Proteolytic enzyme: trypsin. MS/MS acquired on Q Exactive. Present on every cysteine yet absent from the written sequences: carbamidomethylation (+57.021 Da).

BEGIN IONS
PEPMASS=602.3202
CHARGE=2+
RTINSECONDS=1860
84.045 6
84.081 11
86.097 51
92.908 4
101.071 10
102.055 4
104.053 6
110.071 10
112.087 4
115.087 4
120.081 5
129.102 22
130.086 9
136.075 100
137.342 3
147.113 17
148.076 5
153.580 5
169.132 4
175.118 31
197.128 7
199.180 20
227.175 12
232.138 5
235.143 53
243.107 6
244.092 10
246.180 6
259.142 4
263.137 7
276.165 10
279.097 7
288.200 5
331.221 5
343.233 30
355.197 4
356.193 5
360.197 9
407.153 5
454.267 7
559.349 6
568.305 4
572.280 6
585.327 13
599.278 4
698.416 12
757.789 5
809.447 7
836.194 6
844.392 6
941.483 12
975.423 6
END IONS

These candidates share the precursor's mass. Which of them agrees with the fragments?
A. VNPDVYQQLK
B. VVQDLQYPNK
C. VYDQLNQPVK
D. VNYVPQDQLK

Choose C, VYDQLNQPVK. Counting the matched b and y ions gives 1 for A, 1 for B, 6 for C and 1 for D.

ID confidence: confident, 99%
Peak assignments: y1 = 147.113 | y2 = 246.180 | y3 = 343.233 | y5 = 585.327 | y6 = 698.416 | b2 = 263.137 | y1-H2O = 129.102 | y1-NH3 = 130.086 | y4-NH3 = 454.267 | y5-NH3 = 568.305 | y7-NH3 = 809.447 | a2 = 235.143 | int. PV-CO = 169.132 | int. PV = 197.128 | int. NQ = 243.107 | int. DQ = 244.092 | int. YD = 279.097 | int. QLN = 356.193 | int. YDQ = 407.153 | Imm-Q-NH3 = 84.045 | Imm-K-NH3 = 84.081 | Imm-L/I = 86.097 | Imm-Q = 101.071 | Imm-Y = 136.075